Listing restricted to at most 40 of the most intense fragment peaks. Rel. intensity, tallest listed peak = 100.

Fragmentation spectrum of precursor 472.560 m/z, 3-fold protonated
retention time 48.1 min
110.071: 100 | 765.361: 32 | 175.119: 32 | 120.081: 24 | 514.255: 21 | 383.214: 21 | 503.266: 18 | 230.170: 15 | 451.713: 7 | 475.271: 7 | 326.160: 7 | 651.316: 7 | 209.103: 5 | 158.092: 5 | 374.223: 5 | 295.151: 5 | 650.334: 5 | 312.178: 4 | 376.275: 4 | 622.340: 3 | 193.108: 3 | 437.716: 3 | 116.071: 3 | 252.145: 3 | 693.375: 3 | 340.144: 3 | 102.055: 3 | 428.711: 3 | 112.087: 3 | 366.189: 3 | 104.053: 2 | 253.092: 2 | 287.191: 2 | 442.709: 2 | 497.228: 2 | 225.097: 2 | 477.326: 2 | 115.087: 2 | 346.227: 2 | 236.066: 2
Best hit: [TMT6plex]-GSEFDHMAHR
Certainty: 99%
Elemental formula: C57[13C]4H91N18[15N]O18S; Intensity explained: 92%; Bonds covered: 9 of 9; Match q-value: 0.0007; Observed mass: 1414.658 Da; Order taken from the database: none
Marked peaks: y1 at 175.119, y2 at 312.178, y3 at 383.214, y4 at 514.255, y5 at 651.316, y5++ at 326.160, b1 at 287.191, b2 at 374.223, b3 at 503.266, b4 at 650.334, b5 at 765.361, b6++ at 451.713, y1-NH3 at 158.092, y2-NH3 at 295.151, y3-NH3 at 366.189, y4-NH3 at 497.228, b6-H2O++ at 442.709, a2 at 346.227, a3 at 475.271, a4 at 622.340, internal AH at 209.103, internal DH-CO at 225.097, internal DH at 253.092, internal HMA at 340.144, imm(E) at 102.055, imm(M) at 104.053, imm(H) at 110.071, imm(R-NH3) at 112.087, imm(F) at 120.081, tag ion at 230.170

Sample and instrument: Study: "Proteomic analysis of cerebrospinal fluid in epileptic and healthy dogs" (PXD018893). Origin (species): Canis lupus familiaris. Sample conditions: material: cerebrospinal fluid. Proteins were subjected to digestion with trypsin. Mass spectrometer used: Q Exactive Plus.